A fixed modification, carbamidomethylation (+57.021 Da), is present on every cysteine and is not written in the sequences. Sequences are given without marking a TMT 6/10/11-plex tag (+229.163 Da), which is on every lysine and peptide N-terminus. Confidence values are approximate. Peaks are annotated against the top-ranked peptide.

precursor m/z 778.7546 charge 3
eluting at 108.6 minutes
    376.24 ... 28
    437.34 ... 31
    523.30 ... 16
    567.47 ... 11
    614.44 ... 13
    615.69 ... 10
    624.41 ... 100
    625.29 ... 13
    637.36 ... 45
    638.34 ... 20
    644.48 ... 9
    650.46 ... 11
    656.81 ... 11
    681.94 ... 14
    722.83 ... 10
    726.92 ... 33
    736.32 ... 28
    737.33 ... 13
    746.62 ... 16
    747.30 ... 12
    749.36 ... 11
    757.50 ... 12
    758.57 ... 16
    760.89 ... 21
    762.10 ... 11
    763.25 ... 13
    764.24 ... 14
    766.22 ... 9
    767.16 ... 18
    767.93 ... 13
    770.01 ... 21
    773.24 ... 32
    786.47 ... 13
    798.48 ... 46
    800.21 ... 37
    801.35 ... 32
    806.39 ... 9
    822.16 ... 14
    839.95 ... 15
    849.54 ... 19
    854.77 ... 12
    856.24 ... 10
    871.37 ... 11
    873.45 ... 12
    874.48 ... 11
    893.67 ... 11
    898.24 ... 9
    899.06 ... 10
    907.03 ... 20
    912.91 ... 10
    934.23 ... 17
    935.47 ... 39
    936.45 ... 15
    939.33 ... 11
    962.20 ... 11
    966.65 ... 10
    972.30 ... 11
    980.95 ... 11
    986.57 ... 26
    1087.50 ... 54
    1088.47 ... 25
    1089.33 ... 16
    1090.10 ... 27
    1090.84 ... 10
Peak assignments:
mz,ion
376.24,y1 +K
523.30,y2 +F
637.36,y3 +N
736.32,y4 +V
873.45,y5 +H
437.34,y5(2+)
567.47,y7(2+) +PY
624.41,y9(2+) +GG
681.94,y10(2+) +N(deam)
757.50,b5
871.37,b6 +N
1087.50,b8 +TN(deam)
800.21,b13(2+)
849.54,b14(2+) +V
638.34,y3 13C
737.33,y4 13C
1088.47,b8 13C
Putative peptide: VESLVNTN(deam)GGPYHVNFK (firm)
Chemical formula: C100[13C]8H166N24[15N]2O31
Bonds covered: 10 of 16
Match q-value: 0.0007
Protein match: GTPase IMAP family member 8 (GIMAP8, Q8ND71)
Location: 189-205
Taxon: Homo sapiens
Precursor neutral mass: 2333.242 Da
Order not fixed by the main ion series: V1-V5, P11-Y12

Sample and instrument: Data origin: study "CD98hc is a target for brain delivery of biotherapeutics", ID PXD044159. The sample comes from Homo sapiens. The proteins underwent trypsin digestion. MS/MS on Orbitrap Fusion, fragmentation by CID. Fragment tolerance: 0.5 m/z.